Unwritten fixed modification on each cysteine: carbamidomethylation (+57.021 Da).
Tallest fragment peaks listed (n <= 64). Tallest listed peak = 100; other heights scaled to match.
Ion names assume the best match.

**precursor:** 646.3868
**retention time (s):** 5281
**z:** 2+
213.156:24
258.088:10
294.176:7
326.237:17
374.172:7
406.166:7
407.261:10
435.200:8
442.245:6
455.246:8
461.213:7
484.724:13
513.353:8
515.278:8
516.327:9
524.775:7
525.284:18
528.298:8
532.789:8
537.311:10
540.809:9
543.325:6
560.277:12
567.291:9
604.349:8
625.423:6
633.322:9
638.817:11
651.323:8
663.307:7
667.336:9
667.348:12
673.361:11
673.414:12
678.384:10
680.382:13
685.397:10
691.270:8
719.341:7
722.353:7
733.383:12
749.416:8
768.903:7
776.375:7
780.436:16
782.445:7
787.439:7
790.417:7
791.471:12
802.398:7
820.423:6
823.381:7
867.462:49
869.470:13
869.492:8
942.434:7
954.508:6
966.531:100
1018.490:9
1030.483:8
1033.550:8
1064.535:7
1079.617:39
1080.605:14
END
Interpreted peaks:
- 213.156: b2
- 294.176: y2
- 374.172: int. LME
- 407.261: y3
- 625.423: b6
- 667.348: y5
- 780.436: y6
- 867.462: y7
- 966.531: y8
- 1079.617: y9
Peptide candidates:
1) LVIVSLMELFK, probability 99%
Modifications: none; Theoretical neutral mass: 1290.7621 Da; Mass error: -2.4 ppm; Intensity explained: 36%; Cleavages seen: 7 of 10; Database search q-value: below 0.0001; Source protein: Nucleolar complex protein 3 homolog (NOC3L, Q8WTT2); Residues: 257-267; Measured neutral mass: 1290.759 Da; Residues the ladder does not order: L1-V2, M7-E8, F10-K11

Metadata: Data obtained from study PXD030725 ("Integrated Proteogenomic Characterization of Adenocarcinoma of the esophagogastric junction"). Sample species: Homo sapiens. Tissue ground under liquid nitrogen, lysed, TCA precipitated, trypsin digested; phosphopeptides enriched by IMAC; nanoElute reversed-phase gradient, timsTOF Pro in PASEF mode. Experimental condition: material: esophagogastric junction tissue. The protease here was trypsin.